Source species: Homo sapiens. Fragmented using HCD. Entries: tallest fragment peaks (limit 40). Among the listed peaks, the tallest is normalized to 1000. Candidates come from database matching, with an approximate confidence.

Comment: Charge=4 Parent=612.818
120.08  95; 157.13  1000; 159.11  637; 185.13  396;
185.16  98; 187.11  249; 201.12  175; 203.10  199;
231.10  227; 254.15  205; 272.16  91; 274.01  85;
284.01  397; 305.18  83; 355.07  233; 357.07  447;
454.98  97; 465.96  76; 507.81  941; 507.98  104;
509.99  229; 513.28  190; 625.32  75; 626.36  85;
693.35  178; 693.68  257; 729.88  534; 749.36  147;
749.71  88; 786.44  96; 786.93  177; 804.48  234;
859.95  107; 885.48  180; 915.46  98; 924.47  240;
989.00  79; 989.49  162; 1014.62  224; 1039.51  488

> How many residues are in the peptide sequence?
Length: 22 residues.

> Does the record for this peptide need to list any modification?
Yes, this peptide has oxidation on M8.

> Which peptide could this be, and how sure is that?
AISVTEEM[+15.9949]LPIHQDELLAHTGK 99%

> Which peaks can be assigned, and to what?
157.13 a2 | 185.13 b2 | 187.11 y2-NH3 | 201.12 int IS | 203.10 int TE-CO | 231.10 int TE | 254.15 b3-H2O | 272.16 b3 | 305.18 y3 | 513.28 y5 | 626.36 y6 | 693.35 y18+++ | 729.88 y13++ | 786.44 y14++ | 786.93 y14++ M+1 | 859.95 y15++ | 915.46 y16-H2O++ | 924.47 y16++ | 989.00 y17++ | 1039.51 y18++